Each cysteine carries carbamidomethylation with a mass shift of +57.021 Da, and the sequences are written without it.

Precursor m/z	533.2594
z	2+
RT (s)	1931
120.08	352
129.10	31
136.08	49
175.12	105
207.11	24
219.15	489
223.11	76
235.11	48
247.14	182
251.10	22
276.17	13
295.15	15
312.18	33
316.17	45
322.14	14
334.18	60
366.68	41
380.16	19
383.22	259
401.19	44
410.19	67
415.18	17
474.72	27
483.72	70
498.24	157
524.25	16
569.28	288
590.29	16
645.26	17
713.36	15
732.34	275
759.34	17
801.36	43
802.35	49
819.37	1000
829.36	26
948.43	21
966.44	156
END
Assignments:
120.08	imm F
136.08	imm Y
175.12	y1
207.11	internal FS-CO
219.15	a2
223.11	internal SY-CO
235.11	internal FS
247.14	b2
251.10	internal SY
295.15	y2-NH3
312.18	y2
316.17	b3-H2O
322.14	internal SYA
334.18	b3
366.68	y6++
383.22	y3
401.19	y7-H2O++
410.19	y7++
474.72	y8-H2O++
483.72	y8++
498.24	y4
524.25	parent-H2O++
569.28	y5
732.34	y6
802.35	y7-NH3
819.37	y7
948.43	y8-H2O
966.44	y8
Top candidate: VFSYADAHR, probability 99%
Modified residues: none
Formula: C48H68N14O14
Calculated monoisotopic mass: 1064.5039 Da
Mass error: +0.3 ppm
Explained intensity: 95%
Backbone bonds with an ion: 8 of 8
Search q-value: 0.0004
Stretches of unproven order: none

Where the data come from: Proteins were cut into peptides with trypsin. Spectra were acquired by HCD fragmentation; the instrument was Q Exactive.